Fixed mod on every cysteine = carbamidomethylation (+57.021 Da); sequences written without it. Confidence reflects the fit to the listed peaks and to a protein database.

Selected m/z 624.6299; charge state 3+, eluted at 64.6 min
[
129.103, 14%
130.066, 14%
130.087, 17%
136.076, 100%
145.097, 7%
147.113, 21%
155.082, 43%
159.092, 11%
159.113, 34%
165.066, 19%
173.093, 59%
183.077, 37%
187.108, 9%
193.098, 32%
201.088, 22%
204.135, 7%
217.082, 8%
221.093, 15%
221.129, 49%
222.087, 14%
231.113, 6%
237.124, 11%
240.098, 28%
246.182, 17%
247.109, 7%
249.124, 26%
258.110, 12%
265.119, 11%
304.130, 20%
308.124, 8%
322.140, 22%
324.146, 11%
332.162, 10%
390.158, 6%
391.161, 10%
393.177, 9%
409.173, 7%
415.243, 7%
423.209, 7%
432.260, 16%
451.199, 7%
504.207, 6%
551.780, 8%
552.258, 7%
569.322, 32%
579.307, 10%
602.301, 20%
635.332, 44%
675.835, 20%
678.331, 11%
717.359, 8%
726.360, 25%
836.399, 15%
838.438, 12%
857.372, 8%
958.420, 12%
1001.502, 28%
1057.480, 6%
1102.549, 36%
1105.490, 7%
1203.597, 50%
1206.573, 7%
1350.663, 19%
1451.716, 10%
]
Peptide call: (ac)-ASGYTLTSYWMHWVK [more likely than not]
Measured neutral mass: 1870.868 Da
Assigned peaks:
147.113 → y1 +K
246.182 → y2 +V
432.260 → y3 +W
569.322 → y4 +H
1350.663 → y10
675.835 → y10++
1451.716 → y11 +T
726.360 → y11++
836.399 → y13++ +GY
201.088 → b2 +(ac)-AS
258.110 → b3 +G
129.103 → y1-H2O
130.087 → y1-NH3
717.359 → y11-H2O++
183.077 → b2-H2O
240.098 → b3-H2O
504.207 → b5-H2O
173.093 → a2
304.130 → int GYT-H2O
308.124 → int SGY
322.140 → int GYT
409.173 → int SGYT
136.076 → Imm-Y
159.092 → Imm-W

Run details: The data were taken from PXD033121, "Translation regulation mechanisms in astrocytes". Taxonomy: Mus musculus. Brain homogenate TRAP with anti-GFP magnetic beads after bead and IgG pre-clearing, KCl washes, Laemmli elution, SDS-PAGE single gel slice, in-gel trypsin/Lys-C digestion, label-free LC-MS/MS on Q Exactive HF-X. Cleaved with trypsin. The peptide ions were fragmented by HCD.